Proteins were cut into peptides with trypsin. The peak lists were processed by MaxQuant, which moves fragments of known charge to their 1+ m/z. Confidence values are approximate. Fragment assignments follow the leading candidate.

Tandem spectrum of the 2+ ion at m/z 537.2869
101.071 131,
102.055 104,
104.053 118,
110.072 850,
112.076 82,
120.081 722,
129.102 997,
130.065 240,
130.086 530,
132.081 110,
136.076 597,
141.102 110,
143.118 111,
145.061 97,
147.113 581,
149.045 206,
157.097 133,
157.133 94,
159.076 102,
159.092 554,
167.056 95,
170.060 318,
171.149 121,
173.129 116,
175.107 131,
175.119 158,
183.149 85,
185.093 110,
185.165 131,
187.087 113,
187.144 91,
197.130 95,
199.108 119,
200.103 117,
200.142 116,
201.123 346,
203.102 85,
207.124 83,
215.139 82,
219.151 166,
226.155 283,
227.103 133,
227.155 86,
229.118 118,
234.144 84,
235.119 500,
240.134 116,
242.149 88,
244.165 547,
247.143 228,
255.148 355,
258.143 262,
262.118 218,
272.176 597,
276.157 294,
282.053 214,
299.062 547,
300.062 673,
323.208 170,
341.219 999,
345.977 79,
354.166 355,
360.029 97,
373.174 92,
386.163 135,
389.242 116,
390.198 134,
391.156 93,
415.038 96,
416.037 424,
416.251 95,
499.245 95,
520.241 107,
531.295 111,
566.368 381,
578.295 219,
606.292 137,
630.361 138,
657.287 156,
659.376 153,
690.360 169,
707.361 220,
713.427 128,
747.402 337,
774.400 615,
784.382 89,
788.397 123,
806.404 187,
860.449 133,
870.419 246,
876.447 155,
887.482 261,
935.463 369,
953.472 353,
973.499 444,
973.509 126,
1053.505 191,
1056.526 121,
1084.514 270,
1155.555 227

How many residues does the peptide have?
The peptide has 9 residues.

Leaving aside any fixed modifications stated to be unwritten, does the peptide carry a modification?
Modifications to report: none.

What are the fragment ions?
{"147.113": "y1+ +K", "276.157": "y2+ +E", "389.242": "y3+ +L", "659.376": "y6+ +AAQ", "774.400": "y7+ +D", "887.482": "y8+ +I", "129.102": "y1-H2O+", "130.086": "y1-NH3+", "258.143": "y2-H2O+", "272.176": "a2+", "101.071": "Q immonium", "102.055": "E immonium", "159.092": "W immonium"}

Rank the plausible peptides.
  WIDAAQLEK (near certain)

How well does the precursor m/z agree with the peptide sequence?
The calculated value is m/z 537.2849, and the resulting error is +3.7 ppm.